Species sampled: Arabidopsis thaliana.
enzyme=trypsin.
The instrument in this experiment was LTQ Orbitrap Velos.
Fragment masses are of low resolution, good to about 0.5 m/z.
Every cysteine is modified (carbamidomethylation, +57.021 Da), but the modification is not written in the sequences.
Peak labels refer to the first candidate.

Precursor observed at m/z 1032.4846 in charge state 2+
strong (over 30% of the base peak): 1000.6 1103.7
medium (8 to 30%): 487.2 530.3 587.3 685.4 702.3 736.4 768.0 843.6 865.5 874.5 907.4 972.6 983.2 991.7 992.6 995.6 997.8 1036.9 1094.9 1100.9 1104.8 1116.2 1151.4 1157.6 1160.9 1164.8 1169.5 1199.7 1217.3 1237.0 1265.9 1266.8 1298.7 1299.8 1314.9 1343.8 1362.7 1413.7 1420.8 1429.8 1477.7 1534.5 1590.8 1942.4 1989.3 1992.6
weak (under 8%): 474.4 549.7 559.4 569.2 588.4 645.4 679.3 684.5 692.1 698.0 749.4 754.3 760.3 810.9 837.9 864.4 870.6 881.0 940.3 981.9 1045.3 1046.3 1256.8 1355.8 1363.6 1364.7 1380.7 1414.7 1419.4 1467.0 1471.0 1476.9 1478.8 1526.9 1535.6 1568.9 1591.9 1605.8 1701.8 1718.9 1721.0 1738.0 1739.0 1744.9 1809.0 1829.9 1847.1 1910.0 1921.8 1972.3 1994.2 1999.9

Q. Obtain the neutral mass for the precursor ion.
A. Computed: 2062.955 Da. Method: (m/z − 1.00728) × 2.

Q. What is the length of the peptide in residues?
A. Length: 17 residues.

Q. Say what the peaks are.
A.
| m/z | ion |
|---|---|
| 530.3 | y5 |
| 645.4 | y6 +D |
| 760.3 | y7 +D |
| 907.4 | y8 +M(ox) |
| 1199.7 | y10 +YE |
| 1362.7 | y11 +Y |
| 1477.7 | y12 +D |
| 1590.8 | y13 +I |
| 1738.0 | y14 +F |
| 1809.0 | y15 +A |
| 1910.0 | y16 +T |
| 474.4 | b4 |
| 587.3 | b5 +I |
| 702.3 | b6 +D |
| 865.5 | b7 +Y |
| 1157.6 | b9 +YE |
| 1534.5 | b12 +M(ox)DD |
| 768.0 | b12^2 |
| 1605.8 | b13 +A |
| 1718.9 | b14 +L |
| 684.5 | b6-18 |
| 685.4 | b6-17 |
| 1701.8 | b14-17 |
| 1829.9 | b15-17 |
| 559.4 | a5 |
| 1000.6 | a8 |
| 1363.6 | y11 isotope |
| 1478.8 | y12 isotope |
| 1535.6 | b12 isotope |
| 1591.9 | y13 isotope |

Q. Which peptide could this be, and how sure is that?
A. (+26)-KTAFIDYYEM(ox)DDALQAK (0.85)

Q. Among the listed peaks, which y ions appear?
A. y5, y6, y7, y8, y10, y11, y12, y13, y14, y15 and y16.